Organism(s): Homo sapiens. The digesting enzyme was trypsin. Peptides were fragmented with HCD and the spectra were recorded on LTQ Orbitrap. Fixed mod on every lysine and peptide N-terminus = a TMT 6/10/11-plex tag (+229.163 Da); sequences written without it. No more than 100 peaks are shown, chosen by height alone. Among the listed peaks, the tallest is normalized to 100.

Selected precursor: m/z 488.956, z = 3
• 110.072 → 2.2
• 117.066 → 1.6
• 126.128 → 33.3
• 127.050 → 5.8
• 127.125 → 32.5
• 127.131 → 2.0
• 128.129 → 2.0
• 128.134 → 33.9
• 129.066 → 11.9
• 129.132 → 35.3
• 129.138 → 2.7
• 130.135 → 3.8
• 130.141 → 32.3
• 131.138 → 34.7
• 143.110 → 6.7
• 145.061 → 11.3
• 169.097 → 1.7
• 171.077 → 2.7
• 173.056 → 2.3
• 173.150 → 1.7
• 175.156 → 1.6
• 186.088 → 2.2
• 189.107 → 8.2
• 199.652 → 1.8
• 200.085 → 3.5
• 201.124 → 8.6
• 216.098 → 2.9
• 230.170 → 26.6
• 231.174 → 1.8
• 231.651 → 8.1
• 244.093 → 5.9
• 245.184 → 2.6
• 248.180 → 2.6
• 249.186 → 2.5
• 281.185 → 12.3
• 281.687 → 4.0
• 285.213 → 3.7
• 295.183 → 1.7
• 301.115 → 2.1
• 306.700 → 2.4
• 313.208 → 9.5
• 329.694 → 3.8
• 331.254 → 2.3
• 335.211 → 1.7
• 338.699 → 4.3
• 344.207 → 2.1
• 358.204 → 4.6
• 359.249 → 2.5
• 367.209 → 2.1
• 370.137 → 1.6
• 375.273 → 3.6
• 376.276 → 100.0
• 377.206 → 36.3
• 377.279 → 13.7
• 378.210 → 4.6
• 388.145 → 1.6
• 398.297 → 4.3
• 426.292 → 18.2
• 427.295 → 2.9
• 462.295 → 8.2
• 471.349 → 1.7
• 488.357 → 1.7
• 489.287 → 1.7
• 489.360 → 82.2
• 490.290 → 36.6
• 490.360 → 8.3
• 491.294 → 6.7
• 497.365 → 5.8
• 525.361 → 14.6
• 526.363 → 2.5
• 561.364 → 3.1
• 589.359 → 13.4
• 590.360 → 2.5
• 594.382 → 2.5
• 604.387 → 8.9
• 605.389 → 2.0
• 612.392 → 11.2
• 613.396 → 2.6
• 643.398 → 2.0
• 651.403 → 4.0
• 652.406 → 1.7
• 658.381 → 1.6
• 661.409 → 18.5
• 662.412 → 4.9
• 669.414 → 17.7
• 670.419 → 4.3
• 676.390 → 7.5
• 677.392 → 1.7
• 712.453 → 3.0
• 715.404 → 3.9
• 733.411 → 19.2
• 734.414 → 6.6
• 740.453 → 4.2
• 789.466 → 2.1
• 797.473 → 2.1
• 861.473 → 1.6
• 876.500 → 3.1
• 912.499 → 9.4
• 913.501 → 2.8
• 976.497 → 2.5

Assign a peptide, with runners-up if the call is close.
M[Oxidation]LVSGAGDIK
Probability: 99%

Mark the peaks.
y1+ 376.276, b1+ 377.206, tag reporter 129.132, tag reporter 131.138, tag reporter 128.134, tag reporter 126.128, tag reporter 127.125, tag reporter 130.141, intact tag 230.170, b5+ 733.411, y4+ 661.409, b2-CH4SO+ 426.292, b5-CH4SO+ 669.414, b3-CH4SO+ 525.361, y1+ 13C 377.279, b3+ 589.359, internal-GA 129.066, internal-SG 145.061, b4-CH4SO+ 612.392, b8-CH4SO+ 912.499, y3+ 604.387, a2+ 462.295, b4+ 676.390, b5+ 13C 734.414, internal-AGD 244.093, internal-SG-H2O 127.050, y4+ 13C 662.412, b1+ 13C 378.210, b5-CH4SO+ 13C 670.419, b6-CH4SO+ 740.453, b5-H2O+ 715.404, tag reporter 130.135, a3+ 561.364, y7+ 876.500, b2-CH4SO+ 13C 427.295, internal-SGA 216.098, b8-CH4SO+ 13C 913.501, tag reporter 129.138, b4-CH4SO+ 13C 613.396, y2++ 245.184, y1-NH3+ 359.249, b3+ 13C 590.360, b3-CH4SO+ 13C 526.363, b8+ 976.497, internal-GD 173.056, internal-GAG 186.088, y6+ 789.466, internal-GAGD 301.115, b7-CH4SO+ 797.473, tag reporter 127.131, tag reporter 128.129, y3+ 13C 605.389, y4-H2O+ 643.398, intact tag 13C 231.174, b4+ 13C 677.392, y2-H2O+ 471.349, b7+ 861.473, internal-SG-CO 117.066, b4-H2O+ 658.381

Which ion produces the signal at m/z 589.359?
The peak at m/z 589.359 is b3+: the first 3 residues (MLV), charge 1+.

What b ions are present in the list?
b1, b3, b4, b5, b7 and b8.

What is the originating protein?
T-complex protein 1 subunit zeta (CCT6A, P40227), residues 46 to 55; number of other genes with the same peptide: 1.